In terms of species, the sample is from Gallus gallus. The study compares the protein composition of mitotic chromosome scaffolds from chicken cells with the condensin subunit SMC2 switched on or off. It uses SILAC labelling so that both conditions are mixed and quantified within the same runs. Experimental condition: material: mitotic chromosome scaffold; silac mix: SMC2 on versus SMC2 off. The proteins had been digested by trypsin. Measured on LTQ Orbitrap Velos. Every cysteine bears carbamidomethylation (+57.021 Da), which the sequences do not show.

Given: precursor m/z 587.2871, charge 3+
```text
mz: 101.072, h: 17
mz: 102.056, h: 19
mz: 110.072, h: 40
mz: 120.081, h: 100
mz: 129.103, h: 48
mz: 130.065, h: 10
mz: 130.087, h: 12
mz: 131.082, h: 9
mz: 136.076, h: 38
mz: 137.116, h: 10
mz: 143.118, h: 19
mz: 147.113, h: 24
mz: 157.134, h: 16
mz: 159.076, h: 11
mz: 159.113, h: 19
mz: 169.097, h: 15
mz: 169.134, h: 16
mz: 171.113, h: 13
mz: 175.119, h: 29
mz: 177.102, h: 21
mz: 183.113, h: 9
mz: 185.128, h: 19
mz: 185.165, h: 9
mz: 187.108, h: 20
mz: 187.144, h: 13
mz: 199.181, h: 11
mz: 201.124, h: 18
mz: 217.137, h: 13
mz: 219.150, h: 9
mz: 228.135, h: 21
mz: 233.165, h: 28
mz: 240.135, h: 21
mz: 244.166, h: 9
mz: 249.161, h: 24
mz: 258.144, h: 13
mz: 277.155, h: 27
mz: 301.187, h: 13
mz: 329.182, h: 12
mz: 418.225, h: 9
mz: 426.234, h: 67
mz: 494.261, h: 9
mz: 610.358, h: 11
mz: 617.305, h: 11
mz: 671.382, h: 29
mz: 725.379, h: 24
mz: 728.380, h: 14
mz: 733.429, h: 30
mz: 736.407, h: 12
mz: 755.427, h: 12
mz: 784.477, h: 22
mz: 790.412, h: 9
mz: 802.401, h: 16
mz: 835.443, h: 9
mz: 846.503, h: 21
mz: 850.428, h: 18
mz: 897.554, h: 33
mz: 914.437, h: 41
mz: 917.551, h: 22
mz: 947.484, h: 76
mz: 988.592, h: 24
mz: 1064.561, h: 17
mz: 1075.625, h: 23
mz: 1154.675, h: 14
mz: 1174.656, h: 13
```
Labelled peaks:
y1: 185.128
y3: 329.182
y4: 426.234
y6: 610.358
y7: 725.379
H immonium: 110.072
F immonium: 120.081
Y immonium: 136.076
Best hit: GYHTFCVGLDAIPSGR[Label:13C(6)15N(4)], probability 0.55
Precursor neutral mass: 1758.839 Da